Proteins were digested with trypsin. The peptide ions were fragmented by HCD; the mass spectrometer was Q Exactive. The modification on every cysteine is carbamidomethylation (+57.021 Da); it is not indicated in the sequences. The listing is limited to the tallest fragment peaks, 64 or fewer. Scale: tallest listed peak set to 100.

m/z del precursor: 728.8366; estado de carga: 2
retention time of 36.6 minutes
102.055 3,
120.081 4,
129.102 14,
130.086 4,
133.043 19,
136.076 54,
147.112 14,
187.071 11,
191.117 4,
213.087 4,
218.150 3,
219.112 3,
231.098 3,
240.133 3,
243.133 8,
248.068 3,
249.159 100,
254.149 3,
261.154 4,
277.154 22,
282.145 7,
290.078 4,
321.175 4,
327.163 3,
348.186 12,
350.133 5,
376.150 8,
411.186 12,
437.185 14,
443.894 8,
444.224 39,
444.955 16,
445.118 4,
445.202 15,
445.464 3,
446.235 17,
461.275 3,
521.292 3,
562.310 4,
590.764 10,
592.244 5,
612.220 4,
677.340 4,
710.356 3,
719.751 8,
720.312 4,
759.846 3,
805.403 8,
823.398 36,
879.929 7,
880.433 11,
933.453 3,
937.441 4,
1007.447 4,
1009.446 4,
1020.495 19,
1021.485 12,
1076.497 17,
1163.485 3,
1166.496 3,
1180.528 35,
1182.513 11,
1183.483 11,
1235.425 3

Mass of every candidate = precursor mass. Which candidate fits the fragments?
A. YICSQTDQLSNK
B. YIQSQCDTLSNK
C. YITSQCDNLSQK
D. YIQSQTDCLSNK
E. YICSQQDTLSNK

Pick E, YICSQQDTLSNK. A count of matched b and y ions gives 11 for A, 9 for B, 5 for C, 7 for D and 13 for E.

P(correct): 99%
Peak labels:
147.112 y1
261.154 y2
348.186 y3
461.275 y4
562.310 y5
677.340 y6
805.403 y7
933.453 y8
1020.495 y9
1180.528 y10
590.764 y10^2+
277.154 b2
437.185 b3
129.102 y1-18
130.086 y1-17
1163.485 y10-17
249.159 a2
248.068 CS internal
133.043 immonium C(cam)
136.076 immonium Y